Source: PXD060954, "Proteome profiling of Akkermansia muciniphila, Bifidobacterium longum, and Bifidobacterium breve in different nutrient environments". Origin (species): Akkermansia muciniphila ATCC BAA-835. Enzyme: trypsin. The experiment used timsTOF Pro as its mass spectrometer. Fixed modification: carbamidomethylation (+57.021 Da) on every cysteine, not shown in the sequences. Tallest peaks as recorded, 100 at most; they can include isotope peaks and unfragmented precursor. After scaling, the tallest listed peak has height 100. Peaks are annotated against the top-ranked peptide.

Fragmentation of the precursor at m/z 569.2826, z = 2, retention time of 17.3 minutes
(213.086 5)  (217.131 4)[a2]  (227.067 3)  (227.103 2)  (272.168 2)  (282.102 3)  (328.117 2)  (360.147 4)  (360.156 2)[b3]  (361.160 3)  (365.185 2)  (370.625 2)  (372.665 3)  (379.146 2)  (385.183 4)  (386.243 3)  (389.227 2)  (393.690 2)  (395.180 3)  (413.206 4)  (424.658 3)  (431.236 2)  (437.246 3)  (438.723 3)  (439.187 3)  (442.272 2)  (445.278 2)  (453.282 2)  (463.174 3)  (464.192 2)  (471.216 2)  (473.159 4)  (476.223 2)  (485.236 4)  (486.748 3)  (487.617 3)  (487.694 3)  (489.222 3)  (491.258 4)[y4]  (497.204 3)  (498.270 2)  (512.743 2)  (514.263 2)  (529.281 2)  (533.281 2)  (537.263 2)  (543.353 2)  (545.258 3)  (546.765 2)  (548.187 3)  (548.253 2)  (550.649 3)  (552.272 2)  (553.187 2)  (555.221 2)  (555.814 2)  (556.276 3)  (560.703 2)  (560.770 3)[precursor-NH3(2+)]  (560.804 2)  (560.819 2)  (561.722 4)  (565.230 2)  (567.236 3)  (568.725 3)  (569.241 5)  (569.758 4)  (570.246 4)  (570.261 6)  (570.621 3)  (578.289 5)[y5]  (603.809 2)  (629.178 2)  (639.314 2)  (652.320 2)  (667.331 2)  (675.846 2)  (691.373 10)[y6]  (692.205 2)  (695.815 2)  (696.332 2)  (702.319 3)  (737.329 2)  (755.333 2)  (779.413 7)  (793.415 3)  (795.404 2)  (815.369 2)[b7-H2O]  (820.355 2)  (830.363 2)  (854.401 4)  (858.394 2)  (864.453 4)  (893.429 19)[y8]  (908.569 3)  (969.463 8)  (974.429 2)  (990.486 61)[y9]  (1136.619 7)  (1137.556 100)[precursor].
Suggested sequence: FPDSISWSAK, probability 98%
PTMs: none | Formula: C53H76N12O16 | Precursor error: +0.4 ppm | Share of listed intensity explained: 45% | Source protein: Sulfatase (Amuc_1182, B2URC2) | Protein positions: 441-450 | Taxon: Akkermansia muciniphila | Precursor neutral mass: 1136.551 Da | Order not fixed by the main ion series: W7-K10